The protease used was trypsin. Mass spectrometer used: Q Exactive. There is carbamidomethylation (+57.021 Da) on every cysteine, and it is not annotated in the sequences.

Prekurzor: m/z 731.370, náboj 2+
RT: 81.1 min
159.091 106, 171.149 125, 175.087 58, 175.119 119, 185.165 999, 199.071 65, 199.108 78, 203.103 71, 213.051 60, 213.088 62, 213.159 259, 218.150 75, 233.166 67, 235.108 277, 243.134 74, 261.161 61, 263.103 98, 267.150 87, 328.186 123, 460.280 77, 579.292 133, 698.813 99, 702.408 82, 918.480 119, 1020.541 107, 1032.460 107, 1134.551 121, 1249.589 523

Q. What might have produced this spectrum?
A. {"LVDSETDLEELAK": "almost certain"}

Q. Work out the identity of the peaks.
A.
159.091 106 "?", 171.149 125 "?", 175.087 58 "?", 175.119 119 "?", 185.165 999 "a2", 199.071 65 "?", 199.108 78 "?", 203.103 71 "?", 213.051 60 "?", 213.088 62 "?", 213.159 259 "b2", 218.150 75 "y2", 233.166 67 "?", 235.108 277 "?", 243.134 74 "internal-LE", 261.161 61 "?", 263.103 98 "?", 267.150 87 "?", 328.186 123 "b3", 460.280 77 "y4", 579.292 133 "?", 698.813 99 "?", 702.408 82 "y6", 918.480 119 "y8", 1020.541 107 "?", 1032.460 107 "?", 1134.551 121 "y10", 1249.589 523 "y11"